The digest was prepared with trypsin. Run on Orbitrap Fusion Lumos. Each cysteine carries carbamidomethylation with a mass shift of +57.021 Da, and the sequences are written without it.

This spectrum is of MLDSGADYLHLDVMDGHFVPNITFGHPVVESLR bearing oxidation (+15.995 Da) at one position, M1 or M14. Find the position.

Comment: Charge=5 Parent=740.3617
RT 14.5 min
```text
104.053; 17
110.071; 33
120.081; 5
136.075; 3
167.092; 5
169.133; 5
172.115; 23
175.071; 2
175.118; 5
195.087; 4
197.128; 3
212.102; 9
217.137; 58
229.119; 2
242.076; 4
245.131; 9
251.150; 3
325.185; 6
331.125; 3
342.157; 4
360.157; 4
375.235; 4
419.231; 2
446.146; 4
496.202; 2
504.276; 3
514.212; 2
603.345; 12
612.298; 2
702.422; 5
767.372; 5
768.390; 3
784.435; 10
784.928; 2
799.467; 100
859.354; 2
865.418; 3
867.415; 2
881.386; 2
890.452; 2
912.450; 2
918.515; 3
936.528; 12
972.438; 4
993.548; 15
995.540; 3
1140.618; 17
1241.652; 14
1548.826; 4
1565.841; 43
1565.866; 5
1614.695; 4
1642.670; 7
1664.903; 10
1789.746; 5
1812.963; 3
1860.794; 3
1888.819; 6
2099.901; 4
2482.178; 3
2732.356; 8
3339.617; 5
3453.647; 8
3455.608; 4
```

M14 fits b2 at 245.131, y24 at 2732.356 and y31 at 3453.647; the alternative, M1, fails to. The modification sits at M14, so the peptide is MLDSGADYLHLDVM(+15.99)DGHFVPNITFGHPVVESLR.

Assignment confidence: confident
Explained peaks:
| m/z | ion |
|---|---|
| 175.118 | y1 |
| 375.235 | y3 |
| 504.276 | y4 |
| 603.345 | y5 |
| 799.467 | y7 |
| 936.528 | y8 |
| 993.548 | y9 |
| 1140.618 | y10 |
| 1241.652 | y11 |
| 1565.841 | y14 |
| 1664.903 | y15 |
| 2732.356 | y24 |
| 3453.647 | y31 |
| 245.131 | b2 |
| 360.157 | b3 |
| 918.515 | y8-H2O |
| 1548.826 | y14-NH3 |
| 217.137 | a2 |
| 167.092 | internal GH-CO |
| 169.133 | internal VP-CO |
| 195.087 | internal GH |
| 197.128 | internal VP |
| 212.102 | internal PN |
| 229.119 | internal LD |
| 251.150 | internal LH |
| 325.185 | internal PNI |
| 331.125 | internal DSGA |
| 342.157 | internal GHF |
| 419.231 | internal ITFG |
| 104.053 | immonium M |
| 110.071 | immonium H |
| 120.081 | immonium F |
| 136.075 | immonium Y |